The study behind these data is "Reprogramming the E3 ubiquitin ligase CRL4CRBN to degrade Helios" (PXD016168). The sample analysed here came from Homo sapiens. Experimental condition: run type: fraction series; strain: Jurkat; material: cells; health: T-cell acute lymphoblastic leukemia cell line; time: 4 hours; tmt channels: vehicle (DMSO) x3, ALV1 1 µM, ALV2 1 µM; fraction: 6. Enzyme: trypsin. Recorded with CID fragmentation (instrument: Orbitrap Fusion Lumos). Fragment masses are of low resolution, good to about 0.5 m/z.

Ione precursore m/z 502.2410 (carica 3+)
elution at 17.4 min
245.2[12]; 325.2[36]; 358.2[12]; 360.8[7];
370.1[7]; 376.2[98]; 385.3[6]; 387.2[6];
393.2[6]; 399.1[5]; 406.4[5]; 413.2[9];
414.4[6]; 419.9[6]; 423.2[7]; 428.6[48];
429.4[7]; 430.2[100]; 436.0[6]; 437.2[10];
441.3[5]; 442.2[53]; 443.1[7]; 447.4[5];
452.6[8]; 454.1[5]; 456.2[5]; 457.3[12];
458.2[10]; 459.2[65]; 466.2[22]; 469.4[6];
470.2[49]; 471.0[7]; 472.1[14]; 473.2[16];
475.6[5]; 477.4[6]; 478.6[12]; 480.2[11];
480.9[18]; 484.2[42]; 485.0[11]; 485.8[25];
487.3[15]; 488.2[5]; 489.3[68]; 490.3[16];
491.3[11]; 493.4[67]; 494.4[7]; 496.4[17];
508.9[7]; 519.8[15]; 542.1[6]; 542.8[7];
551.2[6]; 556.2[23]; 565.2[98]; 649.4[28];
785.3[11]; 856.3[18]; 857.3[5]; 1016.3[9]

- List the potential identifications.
  HEGVSC[+57.0215]DAC[+57.0215]LK[+229.1629]
Confidence: 98%

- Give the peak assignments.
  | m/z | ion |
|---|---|
| 245.2 | y2(2+) |
| 325.2 | y3(2+) |
| 358.2 | y1-H2O |
| 360.8 | y4(2+) |
| 376.2 | y1 |
| 393.2 | b7(2+) |
| 423.2 | b4 |
| 428.6 | b8(2+) |
| 489.3 | y2 |
| 490.3 | y2 M+1 |
| 496.4 | precursor-H2O(3+) |
| 508.9 | b9(2+) |
| 542.1 | y7(2+) |
| 556.2 | b10-H2O(2+) |
| 565.2 | b10(2+) |
| 649.4 | y3 |
| 785.3 | b7 |
| 856.3 | b8 |
| 857.3 | b8 M+1 |
| 1016.3 | b9 |

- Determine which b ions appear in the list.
  b4, b7, b8, b9 and b10.